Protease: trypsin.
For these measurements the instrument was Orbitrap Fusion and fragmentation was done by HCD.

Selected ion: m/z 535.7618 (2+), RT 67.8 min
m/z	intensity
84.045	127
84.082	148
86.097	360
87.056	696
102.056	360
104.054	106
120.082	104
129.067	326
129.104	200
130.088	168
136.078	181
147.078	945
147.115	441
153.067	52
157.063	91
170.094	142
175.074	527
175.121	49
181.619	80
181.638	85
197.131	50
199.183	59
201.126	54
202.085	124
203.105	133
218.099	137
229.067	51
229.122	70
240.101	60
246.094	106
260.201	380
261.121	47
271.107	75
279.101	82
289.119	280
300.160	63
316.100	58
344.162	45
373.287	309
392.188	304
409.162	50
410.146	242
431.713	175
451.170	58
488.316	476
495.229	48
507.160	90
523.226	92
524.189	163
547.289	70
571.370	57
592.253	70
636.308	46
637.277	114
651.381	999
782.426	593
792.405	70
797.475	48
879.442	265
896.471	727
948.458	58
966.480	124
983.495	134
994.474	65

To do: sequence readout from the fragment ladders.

For precursor m/z 535.7618 and charge 2+: neutral mass 1069.509 Da.

Reading from the C-terminal end, the y series starts at water plus a proton (19.018):
y1 147.115: +128.097 = K
y2 260.201: +113.086 = L/I
y3 373.287: +113.086 = L/I
y4 488.316: +115.029 = D
y5 651.381: +163.065 = Y
y6 782.426: +131.045 = M
y7 896.471: +114.045 = N
y8 983.495: +87.024 = S
Last y ion to MH+: 87.02 = S

The b ladder begins at 1.007 (a proton) and is read from the N-terminus:
b2 175.074: +174.067 = perhaps S + S
b3 289.119: +114.045 = N

The match is SSNMYDLLK (calculated mass 1069.511 Da). Note that the steps do not separate L from I.

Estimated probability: 99%
Fragment annotation:
- 84.082: immonium K-NH3
- 86.097: immonium L/I
- 87.056: immonium N
- 104.054: immonium M
- 129.104: y1-H2O
- 130.088: y1-NH3
- 136.078: immonium Y
- 147.078: a2
- 147.115: y1
- 157.063: b2-H2O
- 175.074: b2
- 201.126: int DL-CO
- 202.085: int SN
- 218.099: int NM-CO
- 229.122: int DL
- 246.094: int NM
- 260.201: y2
- 261.121: a3
- 271.107: b3-H2O
- 279.101: int YD
- 289.119: b3
- 373.287: y3
- 392.188: int YDL
- 409.162: int NMY
- 410.146: int MYD
- 488.316: y4
- 524.189: int NMYD
- 651.381: y5
- 782.426: y6
- 879.442: y7-NH3
- 896.471: y7
- 966.480: y8-NH3
- 983.495: y8